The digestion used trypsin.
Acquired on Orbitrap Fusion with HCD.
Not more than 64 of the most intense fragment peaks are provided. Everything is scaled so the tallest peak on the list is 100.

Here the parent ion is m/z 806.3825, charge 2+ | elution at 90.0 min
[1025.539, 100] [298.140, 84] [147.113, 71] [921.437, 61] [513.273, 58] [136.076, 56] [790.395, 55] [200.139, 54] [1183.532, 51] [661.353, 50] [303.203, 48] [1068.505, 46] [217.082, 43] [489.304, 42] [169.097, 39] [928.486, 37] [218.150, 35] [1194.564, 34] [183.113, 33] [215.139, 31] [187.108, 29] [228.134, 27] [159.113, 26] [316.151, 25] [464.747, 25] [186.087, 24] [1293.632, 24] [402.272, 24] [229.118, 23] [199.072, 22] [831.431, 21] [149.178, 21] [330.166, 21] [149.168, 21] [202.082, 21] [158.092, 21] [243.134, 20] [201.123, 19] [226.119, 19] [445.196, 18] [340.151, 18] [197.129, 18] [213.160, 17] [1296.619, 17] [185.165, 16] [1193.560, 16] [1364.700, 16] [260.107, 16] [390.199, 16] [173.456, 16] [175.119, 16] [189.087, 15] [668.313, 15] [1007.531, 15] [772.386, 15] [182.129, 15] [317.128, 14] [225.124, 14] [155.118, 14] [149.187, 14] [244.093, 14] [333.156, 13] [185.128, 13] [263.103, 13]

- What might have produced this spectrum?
  VSELDFMEGDSVGVK
Estimated confidence: high, 99%
Other possibilities: none in contention

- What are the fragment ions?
  y1 at 147.113 | a2 at 159.113 | b2-H2O at 169.097 | b2 at 187.108 | b3-H2O at 298.140 | y3 at 303.203 | b3 at 316.151 | int(SEL) at 330.166 | y4 at 402.272 | int(SELD) at 445.196 | y5 at 489.304 | y7 at 661.353 | y8-H2O at 772.386 | y8 at 790.395 | y9 at 921.437 | y10 at 1068.505 | y11 at 1183.532 | y12 at 1296.619

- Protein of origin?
  Peptide chain release factor 2 (prfB, D5RCA2), residues 103 to 117.

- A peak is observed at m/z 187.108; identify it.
  The peak at m/z 187.108 is b2: the first 2 residues (VS), charge 1+.

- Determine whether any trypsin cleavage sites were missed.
  It has none.